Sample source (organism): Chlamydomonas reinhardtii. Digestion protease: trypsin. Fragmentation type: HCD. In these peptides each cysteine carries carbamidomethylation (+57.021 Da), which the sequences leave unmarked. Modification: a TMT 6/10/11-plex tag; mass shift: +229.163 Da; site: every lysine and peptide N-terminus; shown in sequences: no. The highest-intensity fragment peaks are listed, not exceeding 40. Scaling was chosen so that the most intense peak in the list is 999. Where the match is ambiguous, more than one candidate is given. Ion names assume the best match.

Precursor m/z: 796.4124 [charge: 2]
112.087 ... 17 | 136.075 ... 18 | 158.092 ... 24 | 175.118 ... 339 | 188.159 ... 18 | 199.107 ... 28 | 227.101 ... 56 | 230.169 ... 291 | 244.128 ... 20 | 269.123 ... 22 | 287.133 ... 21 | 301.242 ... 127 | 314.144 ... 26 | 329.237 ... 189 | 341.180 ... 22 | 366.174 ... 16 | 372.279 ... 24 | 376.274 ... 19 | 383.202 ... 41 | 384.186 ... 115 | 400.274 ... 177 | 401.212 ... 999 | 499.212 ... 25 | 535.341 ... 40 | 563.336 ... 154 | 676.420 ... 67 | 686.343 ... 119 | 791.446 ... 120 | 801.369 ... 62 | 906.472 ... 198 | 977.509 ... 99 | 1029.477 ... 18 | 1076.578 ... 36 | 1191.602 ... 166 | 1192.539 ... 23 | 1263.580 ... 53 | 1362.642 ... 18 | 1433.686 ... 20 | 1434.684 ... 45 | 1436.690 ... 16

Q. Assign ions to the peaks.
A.
* 175.118 = y1
* 401.212 = y3
* 686.343 = y6
* 801.369 = y7
* 1029.477 = y9
* 1192.539 = y10
* 1263.580 = y11
* 329.237 = b1
* 400.274 = b2
* 563.336 = b3
* 676.420 = b4
* 791.446 = b5
* 906.472 = b6
* 977.509 = b7
* 1076.578 = b8
* 1191.602 = b9
* 158.092 = y1-17
* 287.133 = y2-17
* 383.202 = y3-18
* 384.186 = y3-17
* 499.212 = y4-17
* 301.242 = a1
* 372.279 = a2
* 535.341 = a3
* 199.107 = int. PE-28
* 227.101 = int. PE
* 112.087 = imm. R-17
* 136.075 = imm. Y
* 230.169 = cleaved tag

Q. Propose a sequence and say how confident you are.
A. VAYLDDAVDPER
Match probability: 99%

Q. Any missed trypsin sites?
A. None.